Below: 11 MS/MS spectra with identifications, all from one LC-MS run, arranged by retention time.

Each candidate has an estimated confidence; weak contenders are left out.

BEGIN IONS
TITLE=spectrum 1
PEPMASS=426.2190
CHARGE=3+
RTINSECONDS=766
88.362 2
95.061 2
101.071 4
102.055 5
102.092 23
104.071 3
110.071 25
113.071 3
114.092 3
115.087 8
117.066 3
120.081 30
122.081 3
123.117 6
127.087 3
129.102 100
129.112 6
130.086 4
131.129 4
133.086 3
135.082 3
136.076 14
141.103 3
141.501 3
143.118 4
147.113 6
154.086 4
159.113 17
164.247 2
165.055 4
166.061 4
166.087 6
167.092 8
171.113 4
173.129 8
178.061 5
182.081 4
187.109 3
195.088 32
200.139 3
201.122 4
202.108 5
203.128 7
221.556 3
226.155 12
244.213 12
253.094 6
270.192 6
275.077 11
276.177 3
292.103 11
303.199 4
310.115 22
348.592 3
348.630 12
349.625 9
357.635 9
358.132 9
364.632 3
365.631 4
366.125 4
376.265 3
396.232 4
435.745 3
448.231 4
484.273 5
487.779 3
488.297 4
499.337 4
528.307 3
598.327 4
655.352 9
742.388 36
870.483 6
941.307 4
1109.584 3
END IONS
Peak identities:
| m/z | ion |
|---|---|
| 110.071 | imm(H) |
| 120.081 | imm(F) |
| 129.112 | imm(R) |
| 136.076 | imm(Y) |
| 167.092 | a2 |
| 182.081 | y1 |
| 195.088 | b2 |
| 292.103 | b3-H2O |
| 310.115 | b3 |
| 435.745 | y7(2+) |
| 448.231 | int SGFR |
| 484.273 | y8(2+) |
| 655.352 | y5 |
| 742.388 | y6 |
| 870.483 | y7 |
What it could be:
1) GHDPKSGFRIY [high]
Modifications: none | Intensity explained: 34% | Protein match: Latent-transforming growth factor beta-binding protein 2 (LTBP2, Q14767) | Residues the ladder does not order: G1-H2, G7-I10

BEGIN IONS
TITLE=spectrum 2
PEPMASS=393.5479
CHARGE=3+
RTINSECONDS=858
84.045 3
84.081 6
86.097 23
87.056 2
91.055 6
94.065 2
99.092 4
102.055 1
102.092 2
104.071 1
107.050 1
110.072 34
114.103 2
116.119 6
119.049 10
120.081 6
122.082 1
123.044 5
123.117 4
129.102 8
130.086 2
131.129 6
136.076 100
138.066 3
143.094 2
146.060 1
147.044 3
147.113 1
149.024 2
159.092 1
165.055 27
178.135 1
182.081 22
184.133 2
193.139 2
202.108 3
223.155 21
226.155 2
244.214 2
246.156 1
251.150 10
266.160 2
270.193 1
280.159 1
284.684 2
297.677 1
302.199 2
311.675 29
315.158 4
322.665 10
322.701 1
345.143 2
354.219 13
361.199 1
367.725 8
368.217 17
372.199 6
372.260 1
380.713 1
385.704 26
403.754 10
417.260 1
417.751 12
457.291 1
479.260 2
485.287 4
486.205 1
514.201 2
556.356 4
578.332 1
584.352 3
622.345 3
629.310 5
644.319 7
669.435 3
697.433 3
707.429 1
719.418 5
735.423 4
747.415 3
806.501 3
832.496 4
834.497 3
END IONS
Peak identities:
| m/z | ion |
|---|---|
| 84.045 | imm(Q-NH3) |
| 86.097 | imm(L/I) |
| 110.072 | imm(H) |
| 136.076 | imm(Y) |
| 182.081 | y1 |
| 223.155 | a2 |
| 251.150 | b2 |
| 270.193 | int RI |
| 311.675 | b5(2+) |
| 345.143 | y2 |
| 361.199 | b3-H2O |
| 368.217 | b6(2+) |
| 372.199 | int QSR |
| 417.751 | b7(2+) |
| 485.287 | int IQSR |
| 622.345 | b5 |
| 707.429 | a6 |
| 735.423 | b6 |
| 806.501 | a7 |
| 834.497 | b7 |
What it could be:
1) HIQSRIVYY [high]
Modifications: none | Intensity explained: 54% | Residues the ladder does not order: H1-I2, Q3-R5

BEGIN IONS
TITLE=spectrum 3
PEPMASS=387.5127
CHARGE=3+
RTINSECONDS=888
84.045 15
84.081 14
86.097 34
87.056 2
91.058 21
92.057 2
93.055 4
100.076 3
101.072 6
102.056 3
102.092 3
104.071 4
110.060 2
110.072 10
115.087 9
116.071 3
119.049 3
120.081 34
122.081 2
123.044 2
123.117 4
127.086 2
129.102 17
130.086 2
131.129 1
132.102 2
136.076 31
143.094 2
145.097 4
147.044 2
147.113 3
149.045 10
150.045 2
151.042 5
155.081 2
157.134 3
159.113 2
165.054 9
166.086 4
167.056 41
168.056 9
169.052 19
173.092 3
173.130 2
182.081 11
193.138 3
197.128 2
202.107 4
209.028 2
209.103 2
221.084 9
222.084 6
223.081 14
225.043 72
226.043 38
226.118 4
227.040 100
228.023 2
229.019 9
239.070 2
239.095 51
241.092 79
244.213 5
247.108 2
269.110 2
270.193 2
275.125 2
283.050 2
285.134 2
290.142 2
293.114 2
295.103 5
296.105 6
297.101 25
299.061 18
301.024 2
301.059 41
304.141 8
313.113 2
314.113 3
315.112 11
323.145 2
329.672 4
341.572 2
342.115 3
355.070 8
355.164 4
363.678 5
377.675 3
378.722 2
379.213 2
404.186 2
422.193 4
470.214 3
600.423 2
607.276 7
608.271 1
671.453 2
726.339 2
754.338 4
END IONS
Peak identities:
| m/z | ion |
|---|---|
| 84.045 | imm(Q-NH3) |
| 87.056 | imm(N) |
| 101.072 | imm(Q) |
| 110.072 | imm(H) |
| 120.081 | imm(F) |
| 136.076 | imm(Y) |
| 182.081 | y1 |
| 285.134 | b2 |
| 293.114 | y2-NH3 |
| 304.141 | b5(2+) |
| 377.675 | b6(2+) |
| 404.186 | b3-H2O |
| 422.193 | b3 |
| 607.276 | b5 |
| 754.338 | b6 |
What it could be:
1) FHHANFPQY [fairly high]
Modifications: none | Intensity explained: 14% | Protein match: Probable ATP-dependent RNA helicase DDX17 (DDX17, Q92841) | Residues the ladder does not order: F1-H2, A4-N5, P7-Q8

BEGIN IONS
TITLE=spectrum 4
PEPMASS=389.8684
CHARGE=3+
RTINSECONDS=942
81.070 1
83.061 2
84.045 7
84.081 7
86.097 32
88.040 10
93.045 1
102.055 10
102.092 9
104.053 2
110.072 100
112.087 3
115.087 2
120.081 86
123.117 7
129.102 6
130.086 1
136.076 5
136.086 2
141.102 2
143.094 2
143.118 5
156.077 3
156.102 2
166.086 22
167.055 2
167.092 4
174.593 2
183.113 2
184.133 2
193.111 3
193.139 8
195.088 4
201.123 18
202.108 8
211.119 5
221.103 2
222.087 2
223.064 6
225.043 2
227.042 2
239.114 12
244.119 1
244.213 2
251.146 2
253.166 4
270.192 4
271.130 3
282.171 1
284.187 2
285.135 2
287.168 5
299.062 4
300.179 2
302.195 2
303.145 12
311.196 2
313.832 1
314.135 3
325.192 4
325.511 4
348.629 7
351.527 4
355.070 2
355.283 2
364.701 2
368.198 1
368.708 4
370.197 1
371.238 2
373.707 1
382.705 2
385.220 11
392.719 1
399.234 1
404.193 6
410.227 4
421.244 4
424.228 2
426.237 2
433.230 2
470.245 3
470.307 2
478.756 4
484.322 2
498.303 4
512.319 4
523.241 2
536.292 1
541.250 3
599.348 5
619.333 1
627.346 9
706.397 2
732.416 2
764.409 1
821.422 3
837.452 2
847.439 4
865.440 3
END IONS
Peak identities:
| m/z | ion |
|---|---|
| 84.045 | imm(E-H2O) |
| 86.097 | imm(L/I) |
| 88.040 | a1 |
| 102.055 | imm(E) |
| 110.072 | imm(H) |
| 112.087 | imm(R-NH3) |
| 120.081 | imm(F) |
| 166.086 | y1 |
| 193.111 | b3(2+) |
| 201.123 | a2 |
| 211.119 | int HT-CO |
| 221.103 | int HT-H2O |
| 239.114 | int HT |
| 270.192 | int LR |
| 271.130 | y4(2+) |
| 285.135 | y2-H2O |
| 303.145 | y2 |
| 313.832 | y7(3+) |
| 351.527 | y8(3+) |
| 382.705 | b6(2+) |
| 385.220 | b3 |
| 399.234 | int RLE |
| 404.193 | y3 |
| 424.228 | b7-H2O(2+) |
| 433.230 | b7(2+) |
| 470.245 | y7(2+) |
| 470.307 | a4 |
| 498.303 | b4 |
| 512.319 | int LRLE |
| 523.241 | y4-H2O |
| 536.292 | int RLEH |
| 541.250 | y4 |
| 599.348 | a5 |
| 627.346 | b5 |
| 764.409 | b6 |
| 847.439 | b7-H2O |
What it could be:
1) DLRLEHTHF [high]
Modifications: none | Intensity explained: 67% | Protein match: Ester hydrolase C11orf54 (C11orf54, Q9H0W9) | Residues the ladder does not order: none

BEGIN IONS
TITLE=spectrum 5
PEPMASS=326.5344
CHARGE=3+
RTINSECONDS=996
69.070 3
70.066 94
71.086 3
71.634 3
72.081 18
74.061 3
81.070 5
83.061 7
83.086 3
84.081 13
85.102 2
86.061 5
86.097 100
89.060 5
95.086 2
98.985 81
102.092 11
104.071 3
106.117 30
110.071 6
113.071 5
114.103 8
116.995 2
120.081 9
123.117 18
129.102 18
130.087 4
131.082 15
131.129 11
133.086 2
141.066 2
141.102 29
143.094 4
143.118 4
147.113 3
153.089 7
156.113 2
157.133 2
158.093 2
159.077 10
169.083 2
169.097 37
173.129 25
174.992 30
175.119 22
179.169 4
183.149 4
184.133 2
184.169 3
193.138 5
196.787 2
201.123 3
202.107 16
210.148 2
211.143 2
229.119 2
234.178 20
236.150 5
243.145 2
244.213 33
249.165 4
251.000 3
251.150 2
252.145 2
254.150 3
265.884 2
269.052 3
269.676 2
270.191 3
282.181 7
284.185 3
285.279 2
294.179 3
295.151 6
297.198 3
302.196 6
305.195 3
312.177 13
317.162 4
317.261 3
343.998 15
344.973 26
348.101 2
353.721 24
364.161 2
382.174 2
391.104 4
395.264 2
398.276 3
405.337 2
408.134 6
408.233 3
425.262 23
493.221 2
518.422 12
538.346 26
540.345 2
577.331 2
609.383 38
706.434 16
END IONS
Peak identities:
| m/z | ion |
|---|---|
| 70.066 | imm(P) |
| 86.097 | imm(L/I) |
| 110.071 | imm(H) |
| 131.082 | a2 |
| 141.066 | b2-H2O |
| 158.093 | y1-NH3 |
| 159.077 | b2 |
| 175.119 | y1 |
| 236.150 | y6(3+) |
| 254.150 | b3-H2O |
| 269.676 | y4(2+) |
| 282.181 | int LPA |
| 295.151 | y2-NH3 |
| 305.195 | y5(2+) |
| 312.177 | y2 |
| 353.721 | y6(2+) |
| 395.264 | int LPAI |
| 408.233 | y3-NH3 |
| 425.262 | y3 |
| 538.346 | y4 |
| 609.383 | y5 |
| 706.434 | y6 |
What it could be:
1) ASLPAIIHR [high]
Modifications: none | Intensity explained: 40% | Protein match: Type-1 angiotensin II receptor (AGTR1, P30556) | Residues the ladder does not order: A1-S2

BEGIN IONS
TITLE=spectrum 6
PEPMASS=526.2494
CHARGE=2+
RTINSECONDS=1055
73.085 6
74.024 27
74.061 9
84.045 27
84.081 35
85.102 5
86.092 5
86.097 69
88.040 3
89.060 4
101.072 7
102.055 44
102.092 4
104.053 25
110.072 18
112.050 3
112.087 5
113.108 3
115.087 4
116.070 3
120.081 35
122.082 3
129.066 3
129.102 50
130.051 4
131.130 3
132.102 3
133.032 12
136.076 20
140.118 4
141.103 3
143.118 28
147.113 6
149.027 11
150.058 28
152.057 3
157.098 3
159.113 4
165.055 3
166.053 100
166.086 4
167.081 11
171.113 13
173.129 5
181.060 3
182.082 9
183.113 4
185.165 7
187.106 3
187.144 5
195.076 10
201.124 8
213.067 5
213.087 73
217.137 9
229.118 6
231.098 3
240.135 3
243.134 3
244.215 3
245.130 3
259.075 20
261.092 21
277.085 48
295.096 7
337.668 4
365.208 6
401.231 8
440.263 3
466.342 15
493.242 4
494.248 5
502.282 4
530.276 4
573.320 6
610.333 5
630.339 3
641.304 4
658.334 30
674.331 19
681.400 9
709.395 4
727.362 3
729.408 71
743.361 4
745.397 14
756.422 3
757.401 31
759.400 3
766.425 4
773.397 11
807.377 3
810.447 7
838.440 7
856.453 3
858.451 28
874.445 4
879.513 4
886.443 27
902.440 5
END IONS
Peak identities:
| m/z | ion |
|---|---|
| 84.045 | imm(E-H2O) |
| 86.097 | imm(L/I) |
| 102.055 | imm(E) |
| 104.053 | imm(M) |
| 112.087 | imm(R-NH3) |
| 166.053 | y1 |
| 217.137 | a2 |
| 231.098 | y2-CH4SO |
| 245.130 | b2 |
| 277.085 | y2-H2O |
| 295.096 | y2 |
| 401.231 | b3 |
| 494.248 | p-CH4SO(2+) |
| 502.282 | a4 |
| 530.276 | b4 |
| 630.339 | a6 |
| 641.304 | b6-NH3 |
| 658.334 | b6 |
| 729.408 | a7 |
| 757.401 | b7 |
| 856.453 | y8-CH4SO |
| 858.451 | a8 |
| 886.443 | b8 |
| 902.440 | y8-H2O |
What it could be:
1) MLREAGVEM[Oxidation] [high]
Modifications: oxidation on M9 | Intensity explained: 44% | Protein match: Aspartate--tRNA ligase, cytoplasmic (DARS1, P14868) | Residues the ladder does not order: M1-L2, A5-G6

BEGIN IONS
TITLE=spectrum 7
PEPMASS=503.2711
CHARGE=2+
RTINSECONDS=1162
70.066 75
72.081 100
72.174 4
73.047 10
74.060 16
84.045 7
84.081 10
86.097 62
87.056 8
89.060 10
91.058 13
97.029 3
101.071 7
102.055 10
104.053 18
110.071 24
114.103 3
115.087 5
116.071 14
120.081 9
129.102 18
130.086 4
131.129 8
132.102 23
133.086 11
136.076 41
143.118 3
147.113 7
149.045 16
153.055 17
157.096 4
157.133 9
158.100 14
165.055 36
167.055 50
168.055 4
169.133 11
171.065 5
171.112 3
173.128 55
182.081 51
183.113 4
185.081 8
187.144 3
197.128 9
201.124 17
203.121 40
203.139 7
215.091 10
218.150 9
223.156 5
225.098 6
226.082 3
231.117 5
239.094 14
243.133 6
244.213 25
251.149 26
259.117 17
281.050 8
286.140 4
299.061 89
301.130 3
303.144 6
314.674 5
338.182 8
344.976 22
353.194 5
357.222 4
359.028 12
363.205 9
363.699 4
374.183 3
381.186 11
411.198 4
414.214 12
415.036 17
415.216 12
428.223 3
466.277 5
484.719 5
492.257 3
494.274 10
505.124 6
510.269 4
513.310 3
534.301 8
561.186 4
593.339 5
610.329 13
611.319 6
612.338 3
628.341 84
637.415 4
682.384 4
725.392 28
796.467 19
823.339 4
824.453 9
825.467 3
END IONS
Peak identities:
| m/z | ion |
|---|---|
| 70.066 | imm(P) |
| 72.081 | imm(V) |
| 86.097 | imm(L/I) |
| 136.076 | imm(Y) |
| 173.128 | a2 |
| 182.081 | y1 |
| 183.113 | b2-H2O |
| 201.124 | b2 |
| 314.674 | b6(2+) |
| 357.222 | b3 |
| 363.205 | b7(2+) |
| 428.223 | int RVGD |
| 494.274 | p-H2O(2+) |
| 513.310 | b5 |
| 610.329 | b6-H2O |
| 611.319 | b6-NH3 |
| 628.341 | b6 |
| 725.392 | b7 |
| 796.467 | a8 |
| 824.453 | b8 |
What it could be:
1) SLRVGDPVY [high]
Modifications: none | Intensity explained: 40% | Protein match: Mitochondrial amidoxime reducing component 2 (MTARC2, Q969Z3) | Residues the ladder does not order: S1-L2, V4-G5

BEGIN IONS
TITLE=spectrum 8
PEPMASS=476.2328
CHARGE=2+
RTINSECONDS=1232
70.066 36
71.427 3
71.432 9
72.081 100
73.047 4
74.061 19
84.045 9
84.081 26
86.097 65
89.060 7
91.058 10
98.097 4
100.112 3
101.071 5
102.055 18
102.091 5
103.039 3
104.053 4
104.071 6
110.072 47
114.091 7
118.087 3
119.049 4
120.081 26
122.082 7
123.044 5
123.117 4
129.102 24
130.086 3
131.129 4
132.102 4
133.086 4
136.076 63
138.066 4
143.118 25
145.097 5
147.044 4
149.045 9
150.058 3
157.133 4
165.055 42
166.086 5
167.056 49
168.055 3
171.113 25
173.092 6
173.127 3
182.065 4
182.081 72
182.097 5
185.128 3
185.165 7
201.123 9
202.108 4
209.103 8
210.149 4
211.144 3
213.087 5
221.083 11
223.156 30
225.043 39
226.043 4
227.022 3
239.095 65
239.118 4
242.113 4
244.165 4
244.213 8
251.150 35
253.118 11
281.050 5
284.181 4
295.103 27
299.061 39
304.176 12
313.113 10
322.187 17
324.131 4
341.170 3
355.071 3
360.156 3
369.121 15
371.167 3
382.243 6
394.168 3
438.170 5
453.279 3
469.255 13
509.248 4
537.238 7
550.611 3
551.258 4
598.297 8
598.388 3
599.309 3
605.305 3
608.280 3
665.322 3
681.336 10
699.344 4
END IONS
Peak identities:
| m/z | ion |
|---|---|
| 74.061 | imm(T) |
| 84.045 | imm(E-H2O) |
| 86.097 | imm(L/I) |
| 102.055 | imm(E) |
| 110.072 | imm(H) |
| 120.081 | imm(F) |
| 136.076 | imm(Y) |
| 182.081 | y1 |
| 223.156 | a2 |
| 251.150 | b2 |
| 253.118 | y2 |
| 304.176 | b3-H2O |
| 322.187 | b3 |
| 341.170 | b6-H2O(2+) |
| 469.255 | b4 |
| 598.297 | b5 |
| 681.336 | b6-H2O |
| 699.344 | b6 |
What it could be:
1) HIAFETAY [fairly high]
Modifications: none | Intensity explained: 36% | Protein match: Zinc finger SWIM domain-containing protein 6 (ZSWIM6, Q9HCJ5) | Residues the ladder does not order: H1-I2

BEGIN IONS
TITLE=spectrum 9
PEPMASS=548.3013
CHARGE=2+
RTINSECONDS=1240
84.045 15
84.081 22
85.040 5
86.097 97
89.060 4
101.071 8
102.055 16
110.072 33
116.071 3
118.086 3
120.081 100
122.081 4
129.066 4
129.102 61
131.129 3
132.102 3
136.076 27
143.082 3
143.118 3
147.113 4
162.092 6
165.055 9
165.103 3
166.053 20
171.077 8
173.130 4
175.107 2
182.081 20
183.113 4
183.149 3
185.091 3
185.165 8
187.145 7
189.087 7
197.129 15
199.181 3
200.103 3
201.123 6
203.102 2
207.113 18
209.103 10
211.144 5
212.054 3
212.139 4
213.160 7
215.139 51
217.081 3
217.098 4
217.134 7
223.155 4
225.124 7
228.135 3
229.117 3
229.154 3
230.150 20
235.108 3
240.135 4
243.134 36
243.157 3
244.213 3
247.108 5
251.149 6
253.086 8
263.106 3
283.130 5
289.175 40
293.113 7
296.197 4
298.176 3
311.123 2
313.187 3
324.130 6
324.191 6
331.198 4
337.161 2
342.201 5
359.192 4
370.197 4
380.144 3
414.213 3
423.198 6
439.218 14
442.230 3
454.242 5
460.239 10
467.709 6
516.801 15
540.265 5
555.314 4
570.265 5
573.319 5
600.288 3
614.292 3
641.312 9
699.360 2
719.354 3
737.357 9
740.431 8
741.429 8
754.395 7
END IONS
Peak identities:
| m/z | ion |
|---|---|
| 84.045 | imm(E-H2O) |
| 84.081 | imm(K-NH3) |
| 86.097 | imm(L/I) |
| 102.055 | a1 |
| 136.076 | imm(Y) |
| 182.081 | y1 |
| 215.139 | a2 |
| 225.124 | b2-H2O |
| 243.134 | b2 |
| 293.113 | y2-H2O |
| 311.123 | y2 |
| 313.187 | int TTK-H2O |
| 324.191 | b3-H2O |
| 331.198 | int TTK |
| 342.201 | b3 |
| 359.192 | int TKE |
| 439.218 | y3 |
| 460.239 | int TTKE |
| 540.265 | y4 |
| 641.312 | y5 |
| 754.395 | y6 |
What it could be:
1) ELVLTTKEY [high]
Modifications: none | Intensity explained: 36% | Protein match: ATP-dependent RNA helicase DHX8 (DHX8, Q14562) | Residues the ladder does not order: E1-L2

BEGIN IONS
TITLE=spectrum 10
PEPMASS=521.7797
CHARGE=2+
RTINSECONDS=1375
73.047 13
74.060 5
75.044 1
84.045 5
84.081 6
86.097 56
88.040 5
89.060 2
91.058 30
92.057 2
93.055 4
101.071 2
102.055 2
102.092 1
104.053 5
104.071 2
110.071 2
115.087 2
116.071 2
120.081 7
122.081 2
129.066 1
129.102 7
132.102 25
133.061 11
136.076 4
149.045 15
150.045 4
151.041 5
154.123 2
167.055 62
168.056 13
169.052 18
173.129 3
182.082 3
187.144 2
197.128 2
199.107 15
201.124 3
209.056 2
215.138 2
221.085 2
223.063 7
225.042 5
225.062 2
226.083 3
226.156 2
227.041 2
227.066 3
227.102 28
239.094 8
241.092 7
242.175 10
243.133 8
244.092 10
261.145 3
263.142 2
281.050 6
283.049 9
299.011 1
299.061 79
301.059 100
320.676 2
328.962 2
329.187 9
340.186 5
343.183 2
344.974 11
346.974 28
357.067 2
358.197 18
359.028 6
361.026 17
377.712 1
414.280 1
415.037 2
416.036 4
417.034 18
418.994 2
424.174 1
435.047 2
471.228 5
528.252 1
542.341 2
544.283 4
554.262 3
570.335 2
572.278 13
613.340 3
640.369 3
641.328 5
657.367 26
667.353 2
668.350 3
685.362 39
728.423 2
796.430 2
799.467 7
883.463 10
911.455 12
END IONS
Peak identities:
| m/z | ion |
|---|---|
| 74.060 | imm(T) |
| 84.045 | imm(E-H2O) |
| 86.097 | imm(L/I) |
| 88.040 | a1 |
| 101.071 | imm(Q) |
| 102.055 | imm(E) |
| 132.102 | y1 |
| 226.083 | b2-H2O |
| 227.066 | b2-NH3 |
| 243.133 | y2-H2O |
| 244.092 | b2 |
| 261.145 | y2 |
| 340.186 | y3-H2O |
| 343.183 | b6(2+) |
| 358.197 | y3 |
| 471.228 | b4 |
| 544.283 | a5 |
| 554.262 | b5-H2O |
| 572.278 | b5 |
| 657.367 | a6 |
| 667.353 | b6-H2O |
| 685.362 | b6 |
| 728.423 | y6 |
| 799.467 | y7 |
| 883.463 | a8 |
| 911.455 | b8 |
What it could be:
1) DQARTLPEL [high]
Modifications: none | Intensity explained: 29% | Protein match: KN motif and ankyrin repeat domain-containing protein 3 (KANK3, Q6NY19) | Residues the ladder does not order: D1-Q2

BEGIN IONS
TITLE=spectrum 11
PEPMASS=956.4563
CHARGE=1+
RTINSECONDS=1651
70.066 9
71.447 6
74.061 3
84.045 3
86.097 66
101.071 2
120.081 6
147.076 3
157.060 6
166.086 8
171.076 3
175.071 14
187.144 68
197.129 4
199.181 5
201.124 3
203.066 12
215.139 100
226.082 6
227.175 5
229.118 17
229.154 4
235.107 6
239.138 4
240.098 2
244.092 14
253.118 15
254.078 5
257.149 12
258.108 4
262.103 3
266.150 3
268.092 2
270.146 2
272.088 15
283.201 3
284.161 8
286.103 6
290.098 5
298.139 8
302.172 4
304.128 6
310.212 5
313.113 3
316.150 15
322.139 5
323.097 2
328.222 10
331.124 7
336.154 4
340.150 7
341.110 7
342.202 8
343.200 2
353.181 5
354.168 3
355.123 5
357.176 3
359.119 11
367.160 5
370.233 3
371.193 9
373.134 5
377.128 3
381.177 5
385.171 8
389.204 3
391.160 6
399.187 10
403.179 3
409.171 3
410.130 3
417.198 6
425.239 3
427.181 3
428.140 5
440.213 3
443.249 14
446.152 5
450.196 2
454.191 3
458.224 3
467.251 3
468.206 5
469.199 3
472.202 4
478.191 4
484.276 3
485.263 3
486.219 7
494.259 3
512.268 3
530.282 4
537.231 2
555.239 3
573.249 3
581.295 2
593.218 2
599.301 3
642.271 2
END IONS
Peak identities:
| m/z | ion |
|---|---|
| 74.061 | a1 |
| 86.097 | imm(L/I) |
| 120.081 | imm(F) |
| 147.076 | int SS-CO |
| 157.060 | int SS-H2O |
| 166.086 | y1 |
| 175.071 | int SS |
| 187.144 | a2 |
| 199.181 | int LI-CO |
| 201.124 | int ID-CO |
| 203.066 | int DS |
| 215.139 | b2 |
| 227.175 | int LI |
| 229.118 | int ID |
| 235.107 | y2-H2O |
| 244.092 | int SSS-H2O |
| 253.118 | y2 |
| 262.103 | int SSS |
| 272.088 | int DSS-H2O |
| 290.098 | int DSS |
| 298.139 | int IDS-H2O |
| 316.150 | int IDS |
| 322.139 | y3-H2O |
| 328.222 | b3 |
| 340.150 | y3 |
| 342.202 | int LID |
| 377.128 | int DSSS |
| 403.179 | int IDSS |
| 409.171 | y4-H2O |
| 425.239 | b4-H2O |
| 427.181 | y4 |
| 443.249 | b4 |
| 512.268 | b5-H2O |
| 530.282 | b5 |
| 599.301 | b6-H2O |
What it could be:
1) TLIDSSSSF [fairly high]
Modifications: none | Intensity explained: 62% | Protein match: Rap guanine nucleotide exchange factor 1 (RAPGEF1, Q13905) | Residues the ladder does not order: T1-L2

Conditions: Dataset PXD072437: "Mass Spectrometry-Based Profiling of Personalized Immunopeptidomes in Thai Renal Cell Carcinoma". The analysed material came from Homo sapiens. Conditions of this sample: material: kidney tumour tissue; clinical group: renal cell carcinoma; extract: HLA class I immunopeptides (W6/32 immunoprecipitation); fraction: 2. No protease was added before measurement. Instrument | Q Exactive HF.